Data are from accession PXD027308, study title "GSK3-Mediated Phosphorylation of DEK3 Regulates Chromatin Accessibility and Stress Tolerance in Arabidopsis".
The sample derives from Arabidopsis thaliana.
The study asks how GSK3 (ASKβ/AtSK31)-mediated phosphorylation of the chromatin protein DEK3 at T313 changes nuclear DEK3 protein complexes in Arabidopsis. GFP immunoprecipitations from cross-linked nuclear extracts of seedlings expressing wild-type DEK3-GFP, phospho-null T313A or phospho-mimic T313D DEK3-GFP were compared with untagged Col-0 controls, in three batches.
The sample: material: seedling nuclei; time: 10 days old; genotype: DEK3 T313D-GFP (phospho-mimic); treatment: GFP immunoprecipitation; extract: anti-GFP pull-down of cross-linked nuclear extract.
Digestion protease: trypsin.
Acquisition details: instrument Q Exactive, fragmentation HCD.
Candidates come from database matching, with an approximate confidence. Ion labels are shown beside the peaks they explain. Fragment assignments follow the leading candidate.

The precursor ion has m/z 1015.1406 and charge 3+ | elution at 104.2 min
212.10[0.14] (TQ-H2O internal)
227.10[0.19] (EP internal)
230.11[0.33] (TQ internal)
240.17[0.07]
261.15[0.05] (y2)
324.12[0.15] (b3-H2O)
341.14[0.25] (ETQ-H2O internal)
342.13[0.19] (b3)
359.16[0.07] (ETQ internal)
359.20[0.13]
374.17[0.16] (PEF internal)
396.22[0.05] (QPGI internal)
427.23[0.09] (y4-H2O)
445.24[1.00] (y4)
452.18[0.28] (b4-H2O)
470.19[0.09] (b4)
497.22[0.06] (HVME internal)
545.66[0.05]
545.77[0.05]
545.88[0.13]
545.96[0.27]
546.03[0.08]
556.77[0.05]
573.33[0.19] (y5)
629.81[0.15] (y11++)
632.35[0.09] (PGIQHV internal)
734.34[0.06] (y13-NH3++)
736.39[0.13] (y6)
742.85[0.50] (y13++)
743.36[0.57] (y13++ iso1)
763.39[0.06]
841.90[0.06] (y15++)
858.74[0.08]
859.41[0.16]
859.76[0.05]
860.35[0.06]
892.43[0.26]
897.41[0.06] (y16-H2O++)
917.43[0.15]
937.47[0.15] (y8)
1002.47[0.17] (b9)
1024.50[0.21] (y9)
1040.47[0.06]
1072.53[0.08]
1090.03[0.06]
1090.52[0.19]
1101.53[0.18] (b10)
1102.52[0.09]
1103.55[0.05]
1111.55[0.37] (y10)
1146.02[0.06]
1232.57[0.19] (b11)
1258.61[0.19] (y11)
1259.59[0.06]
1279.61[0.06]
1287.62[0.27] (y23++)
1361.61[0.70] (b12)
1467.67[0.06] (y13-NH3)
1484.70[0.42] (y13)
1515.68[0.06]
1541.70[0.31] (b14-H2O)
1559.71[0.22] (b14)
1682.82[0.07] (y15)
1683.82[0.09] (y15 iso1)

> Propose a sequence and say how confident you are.
(-17.03)-QETQPGIQHVMEPTPEFSSSNYKPSNK
ID confidence: 99%